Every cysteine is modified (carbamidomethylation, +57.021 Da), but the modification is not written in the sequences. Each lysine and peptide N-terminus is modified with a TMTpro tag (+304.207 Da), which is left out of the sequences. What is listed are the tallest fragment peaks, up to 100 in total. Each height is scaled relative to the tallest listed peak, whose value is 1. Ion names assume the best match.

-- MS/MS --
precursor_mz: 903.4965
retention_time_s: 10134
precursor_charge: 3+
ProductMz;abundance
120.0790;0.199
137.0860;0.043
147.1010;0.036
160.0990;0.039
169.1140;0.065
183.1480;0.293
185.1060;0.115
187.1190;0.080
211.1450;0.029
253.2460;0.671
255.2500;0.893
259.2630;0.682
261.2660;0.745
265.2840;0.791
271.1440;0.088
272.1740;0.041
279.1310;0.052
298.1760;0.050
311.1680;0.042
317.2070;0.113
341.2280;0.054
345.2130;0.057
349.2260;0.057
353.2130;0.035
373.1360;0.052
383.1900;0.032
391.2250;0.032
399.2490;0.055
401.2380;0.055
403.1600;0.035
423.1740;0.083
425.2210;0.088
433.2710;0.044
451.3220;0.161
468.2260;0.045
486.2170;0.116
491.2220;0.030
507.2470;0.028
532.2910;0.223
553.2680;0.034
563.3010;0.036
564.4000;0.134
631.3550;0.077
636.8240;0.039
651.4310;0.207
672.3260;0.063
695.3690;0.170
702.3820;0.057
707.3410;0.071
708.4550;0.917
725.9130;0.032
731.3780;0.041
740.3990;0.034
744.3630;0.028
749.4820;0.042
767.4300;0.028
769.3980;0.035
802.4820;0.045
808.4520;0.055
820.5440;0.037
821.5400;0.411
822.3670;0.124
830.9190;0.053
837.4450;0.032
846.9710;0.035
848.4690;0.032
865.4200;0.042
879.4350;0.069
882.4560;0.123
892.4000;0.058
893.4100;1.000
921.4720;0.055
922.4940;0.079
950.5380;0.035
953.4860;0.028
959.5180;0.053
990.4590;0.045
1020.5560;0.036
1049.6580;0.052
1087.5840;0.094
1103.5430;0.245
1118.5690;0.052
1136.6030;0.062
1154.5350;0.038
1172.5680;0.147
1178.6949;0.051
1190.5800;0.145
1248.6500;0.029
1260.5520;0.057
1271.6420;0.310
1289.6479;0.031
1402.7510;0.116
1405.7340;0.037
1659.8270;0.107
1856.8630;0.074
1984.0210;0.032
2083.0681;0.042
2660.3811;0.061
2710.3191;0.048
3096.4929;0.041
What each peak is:
451.3220: y(1)
564.4000: y(2)
651.4310: y(3)
708.4550: y(4)
821.5400: y(5)
1049.6580: y(7)
1178.6949: y(8)
433.2710: b(1)
707.3410: b(3)
822.3670: b(4)
893.4100: b(5)
990.4590: b(6)
1103.5430: b(7)
1190.5800: b(8)
1289.6479: b(9)
1402.7510: b(10)
1659.8270: b(12)
1172.5680: b(8)-H2O
1271.6420: b(9)-H2O
1984.0210: b(15)-NH3
298.1760: internal PIS
373.1360: internal QED
486.2170: internal LQED
Putative IDs: {"QCNDAPISVLQEDIIGSLK": "99%"}
Modified residues: only the fixed ones
Formula: C105[13C]14H200N26[15N]4O38S
Mass error: -1.3 ppm
Explained intensity: 36%
Backbone bonds with an ion: 16 of 18
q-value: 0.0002
Protein match: Nipped-B protein (Nipbl, A0A8C2N1I0)
Taxon: Cricetulus griseus
Observed mass: 2707.468 Da
Stretches of unproven order: C2-N3, D13-I14

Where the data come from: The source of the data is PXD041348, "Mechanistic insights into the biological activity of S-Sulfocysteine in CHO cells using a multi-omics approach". The sample derives from Cricetulus griseus. Sample details: run type: fraction series; strain: CHO-K1 GS; material: cells; extract: tryptic peptides, high pH reversed-phase fraction; fraction: fraction 3. The protein sample was treated with trypsin for digestion. Mass spectrometer used: timsTOF Pro.